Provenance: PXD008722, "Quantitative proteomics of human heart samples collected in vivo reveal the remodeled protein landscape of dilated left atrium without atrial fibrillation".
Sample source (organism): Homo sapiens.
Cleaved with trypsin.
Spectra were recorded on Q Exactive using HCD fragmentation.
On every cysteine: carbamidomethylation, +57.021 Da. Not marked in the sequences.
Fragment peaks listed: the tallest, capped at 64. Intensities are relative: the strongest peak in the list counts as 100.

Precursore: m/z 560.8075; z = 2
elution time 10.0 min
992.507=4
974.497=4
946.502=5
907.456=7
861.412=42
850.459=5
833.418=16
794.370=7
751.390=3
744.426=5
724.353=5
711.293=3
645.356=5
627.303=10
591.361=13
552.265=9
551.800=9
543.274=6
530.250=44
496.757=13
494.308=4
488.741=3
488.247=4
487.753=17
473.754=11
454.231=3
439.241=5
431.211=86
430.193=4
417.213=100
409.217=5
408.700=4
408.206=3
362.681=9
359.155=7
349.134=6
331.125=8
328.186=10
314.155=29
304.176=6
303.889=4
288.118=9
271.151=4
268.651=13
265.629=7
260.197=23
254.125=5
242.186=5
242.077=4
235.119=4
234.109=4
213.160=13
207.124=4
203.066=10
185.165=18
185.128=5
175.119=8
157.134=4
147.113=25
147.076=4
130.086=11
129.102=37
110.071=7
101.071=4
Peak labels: 110.071: immonium H | 129.102: y1-H2O | 130.086: y1-NH3 | 147.113: y1 | 207.124: int(PH-CO) | 235.119: int(PH) | 242.186: y2-H2O | 254.125: b2-NH3 | 260.197: y2 | 265.629: b4++ | 271.151: b2 | 314.155: b5++ | 362.681: b6++ | 431.211: b7++ | 487.753: b8++ | 494.308: y4 | 530.250: b4 | 551.800: p-H2O++ | 591.361: y5 | 627.303: b5 | 724.353: b6 | 751.390: y6 | 833.418: a7 | 850.459: y7 | 861.412: b7 | 946.502: a8 | 974.497: b8
Assignment: NRVCPPHLK
Estimated probability: 99%
Lower-ranked matches: -
Mass error: +3.0 ppm; Share of listed intensity explained: 56%; Backbone bonds with an ion: 7 of 8; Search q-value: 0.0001; Precursor neutral mass: 1119.600 Da; Residues the ladder does not order: N1-R2